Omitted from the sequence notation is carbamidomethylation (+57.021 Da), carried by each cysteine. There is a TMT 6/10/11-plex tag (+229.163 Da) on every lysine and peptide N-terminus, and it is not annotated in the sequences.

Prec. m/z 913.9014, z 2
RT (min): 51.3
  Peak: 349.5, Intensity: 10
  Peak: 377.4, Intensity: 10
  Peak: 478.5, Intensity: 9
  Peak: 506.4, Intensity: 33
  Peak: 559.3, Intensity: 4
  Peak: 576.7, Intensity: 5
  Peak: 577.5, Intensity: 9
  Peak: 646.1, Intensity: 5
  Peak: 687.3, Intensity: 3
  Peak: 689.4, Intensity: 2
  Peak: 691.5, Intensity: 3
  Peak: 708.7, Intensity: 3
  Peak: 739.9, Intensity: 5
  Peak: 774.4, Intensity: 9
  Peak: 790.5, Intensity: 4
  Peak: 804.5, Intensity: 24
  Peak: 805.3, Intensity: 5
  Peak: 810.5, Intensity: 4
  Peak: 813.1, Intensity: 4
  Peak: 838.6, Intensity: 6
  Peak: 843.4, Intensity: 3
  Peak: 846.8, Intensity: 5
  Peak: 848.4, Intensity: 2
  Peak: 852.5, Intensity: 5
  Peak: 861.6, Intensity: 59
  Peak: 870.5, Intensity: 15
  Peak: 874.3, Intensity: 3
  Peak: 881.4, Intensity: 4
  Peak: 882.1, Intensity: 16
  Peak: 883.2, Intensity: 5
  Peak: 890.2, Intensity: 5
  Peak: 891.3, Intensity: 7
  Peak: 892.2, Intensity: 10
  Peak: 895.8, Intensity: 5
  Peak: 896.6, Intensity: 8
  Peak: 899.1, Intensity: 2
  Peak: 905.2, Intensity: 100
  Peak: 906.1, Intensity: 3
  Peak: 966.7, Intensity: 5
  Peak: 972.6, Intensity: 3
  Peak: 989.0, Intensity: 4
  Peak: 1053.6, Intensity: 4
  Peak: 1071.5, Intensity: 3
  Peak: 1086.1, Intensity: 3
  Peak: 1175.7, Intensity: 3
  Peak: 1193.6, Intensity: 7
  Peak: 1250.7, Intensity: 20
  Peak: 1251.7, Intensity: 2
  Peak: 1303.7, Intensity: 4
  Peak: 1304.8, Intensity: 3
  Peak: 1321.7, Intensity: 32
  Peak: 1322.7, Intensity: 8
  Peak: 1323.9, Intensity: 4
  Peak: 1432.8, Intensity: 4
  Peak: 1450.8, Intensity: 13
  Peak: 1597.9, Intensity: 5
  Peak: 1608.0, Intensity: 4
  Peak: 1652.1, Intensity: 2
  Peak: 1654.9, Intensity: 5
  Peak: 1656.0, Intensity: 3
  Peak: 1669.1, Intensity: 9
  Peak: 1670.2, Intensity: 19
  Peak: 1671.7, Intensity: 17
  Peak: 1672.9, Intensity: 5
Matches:
#1 FEAGGFQSSQSTENS with a sodium ion in place of a proton (+21.982 Da); the site is not settled 0.90
From protein: Cytochrome c oxidase assembly factor 6 homolog (Coa6, Q8BGD8)
Species: Mus musculus
What each peak is: 559.3 [y5] | 687.3 [y6] | 774.4 [y7] | 861.6 [y8] | 1193.6 [y11] | 1321.7 [y13] | 1450.8 [y14] | 377.4 [b1] | 506.4 [b2] | 577.5 [b3] | 691.5 [b5] | 838.6 [b6] | 966.7 [b7] | 1053.6 [b8] | 1608.0 [b13] | 843.4 [y8-H2O] | 972.6 [y9-NH3] | 1175.7 [y11-H2O] | 1303.7 [y13-H2O] | 1432.8 [y14-H2O] | 349.5 [a1] | 478.5 [a2] | 1250.7 [y12 or b10-H2O] | 905.2 [parent-H2O++] | 1304.8 [y13-H2O M+1] | 1322.7 [y13 M+1]

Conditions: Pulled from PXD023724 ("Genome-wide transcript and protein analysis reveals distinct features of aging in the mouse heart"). This sample is of Mus musculus origin. Cross-sectional aging study of hearts from genetically diverse Diversity Outbred mice at 6, 12 and 18 months of age, combining transcriptome and TMT proteome data to find age-related changes and genetic loci modulating them. Ten mice of mixed age and sex were labelled per TMT 10-plex batch, and each batch was fractionated. Experimental condition: strain: Diversity Outbred; material: heart; mixed in run: 10 mice of ages 6, 12 and 18 months, both sexes. enzyme=trypsin. Mass spectrometer: Orbitrap Fusion. Fragmentation method: CID. Low-resolution MS/MS; allow 0.5 m/z on fragment masses.